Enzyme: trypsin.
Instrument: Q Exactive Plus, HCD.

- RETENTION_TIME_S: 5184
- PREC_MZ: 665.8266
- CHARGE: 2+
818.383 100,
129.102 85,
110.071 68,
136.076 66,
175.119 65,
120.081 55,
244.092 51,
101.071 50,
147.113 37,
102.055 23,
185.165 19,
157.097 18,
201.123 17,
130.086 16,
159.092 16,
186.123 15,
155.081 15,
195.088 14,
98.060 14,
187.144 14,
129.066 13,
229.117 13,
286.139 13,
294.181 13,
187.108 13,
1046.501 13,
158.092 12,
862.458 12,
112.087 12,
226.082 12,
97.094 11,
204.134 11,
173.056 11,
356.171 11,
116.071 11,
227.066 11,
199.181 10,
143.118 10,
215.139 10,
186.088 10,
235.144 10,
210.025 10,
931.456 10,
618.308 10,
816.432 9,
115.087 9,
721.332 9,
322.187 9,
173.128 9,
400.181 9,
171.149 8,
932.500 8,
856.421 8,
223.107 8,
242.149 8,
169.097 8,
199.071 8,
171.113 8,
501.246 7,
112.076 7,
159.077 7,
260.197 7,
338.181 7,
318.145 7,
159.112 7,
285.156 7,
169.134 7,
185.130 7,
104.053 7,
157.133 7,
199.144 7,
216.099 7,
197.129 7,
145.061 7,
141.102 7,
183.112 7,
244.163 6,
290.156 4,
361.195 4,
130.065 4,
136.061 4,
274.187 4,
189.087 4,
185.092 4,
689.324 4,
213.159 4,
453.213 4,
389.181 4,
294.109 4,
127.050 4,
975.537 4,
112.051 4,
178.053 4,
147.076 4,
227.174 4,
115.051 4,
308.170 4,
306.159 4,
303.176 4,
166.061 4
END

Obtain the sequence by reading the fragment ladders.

The precursor appears at m/z 665.8266 with charge 2+; its neutral mass is 1329.639 Da.

y series read C-terminus first; origin at water plus a proton (19.018):
y1 175.119: +156.101 = R
y2 338.181: +163.062 = Y
y3 501.246: +163.065 = Y
y5 721.332: +220.086 = a gap that could be G + Y
y6 818.383: +97.051 = P
y8 1046.501: +228.118 = a gap that could be D + L/I, or E + V
What remains between the final y ion and the whole peptide (MH+)? 284.14 = a gap that could be F + H, or Q + R

Series: b; read from: N-terminus; start: a proton (1.007):
b 157.097: +156.090 = a gap that could be R, or G + V
b 285.156: +128.059 = Q
b 400.181: +115.025 = D

b 400.181 plus y 818.383 differs from the neutral mass plus two protons by 113.09 = L/I

What the steps support is {156.090}QDLP{220.086}YYR; they leave the rest open. Each L may be isoleucine.

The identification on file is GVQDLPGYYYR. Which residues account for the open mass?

156.090 Da is GV, whose residues add up to 156.090.
220.086 Da is GY, whose residues add up to 220.085.
Its calculated mass is 1329.635 Da, and the precursor gives 1329.639.

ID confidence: 0.99
Annotated peaks: y6 818.383; a2 129.102; immonium Y 136.076; y1 175.119; immonium Q 101.071; b2 157.097; y8 1046.501; y1-17 158.092; immonium R-17 112.087; y5 721.332; b4 400.181; y3 501.246; y2 338.181; PGY internal 318.145; b3 285.156